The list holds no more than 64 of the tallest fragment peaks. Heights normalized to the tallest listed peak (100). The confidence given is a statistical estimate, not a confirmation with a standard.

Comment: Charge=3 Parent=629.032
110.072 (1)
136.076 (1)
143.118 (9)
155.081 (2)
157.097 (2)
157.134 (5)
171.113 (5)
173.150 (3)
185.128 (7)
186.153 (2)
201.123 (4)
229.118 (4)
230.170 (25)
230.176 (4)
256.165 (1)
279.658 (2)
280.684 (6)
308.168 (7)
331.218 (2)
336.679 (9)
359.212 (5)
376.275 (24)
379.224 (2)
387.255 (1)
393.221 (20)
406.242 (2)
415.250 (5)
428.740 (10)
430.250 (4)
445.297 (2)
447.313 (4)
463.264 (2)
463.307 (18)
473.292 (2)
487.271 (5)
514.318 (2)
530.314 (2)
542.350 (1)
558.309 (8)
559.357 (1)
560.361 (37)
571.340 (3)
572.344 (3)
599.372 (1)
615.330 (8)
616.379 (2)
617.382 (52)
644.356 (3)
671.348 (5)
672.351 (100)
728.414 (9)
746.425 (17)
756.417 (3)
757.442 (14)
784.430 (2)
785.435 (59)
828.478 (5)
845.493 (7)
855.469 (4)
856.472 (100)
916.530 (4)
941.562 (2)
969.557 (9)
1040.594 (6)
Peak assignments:
m/z 376.275: y1+
m/z 463.307: y2+
m/z 560.361: y3+
m/z 280.684: y3++
m/z 617.382: y4+
m/z 746.425: y5+
m/z 845.493: y6+
m/z 916.530: y7+
m/z 359.212: b1+
m/z 430.250: b2+
m/z 487.271: b3+
m/z 558.309: b4+
m/z 615.330: b5+
m/z 672.351: b6+
m/z 785.435: b7+
m/z 856.472: b8+
m/z 969.557: b9+
m/z 1040.594: b10+
m/z 445.297: y2-H2O+
m/z 542.350: y3-H2O+
m/z 599.372: y4-H2O+
m/z 331.218: a1+
m/z 530.314: a4+
m/z 644.356: a6+
m/z 757.442: a7+
m/z 828.478: a8+
m/z 941.562: a9+
m/z 143.118: internal-GL-CO
m/z 155.081: internal-GP
m/z 157.134: internal-LA-CO
m/z 171.113: internal-GL
m/z 185.128: internal-LA
m/z 201.123: internal-VE-CO
m/z 229.118: internal-VE
m/z 256.165: internal-AIA
m/z 230.170: tag ion
Leading candidate: [TMT6plex]-EAGAGGLAIAVEGPSK[TMT6plex] - 0.99
Theoretical neutral mass: 1884.0722 Da; Backbone bonds with an ion: 15 of 15; From protein: Filamin-A (FLNA, P21333); Protein positions: 2265-2280; Stretches of unproven order: none

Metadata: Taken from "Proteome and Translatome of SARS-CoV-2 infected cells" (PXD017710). Sample origin: Homo sapiens. Conditions of this sample: run type: fraction series; material: cells; fraction: 3. Enzyme: trypsin. The spectra come from Q Exactive HF, and fragmentation was by HCD.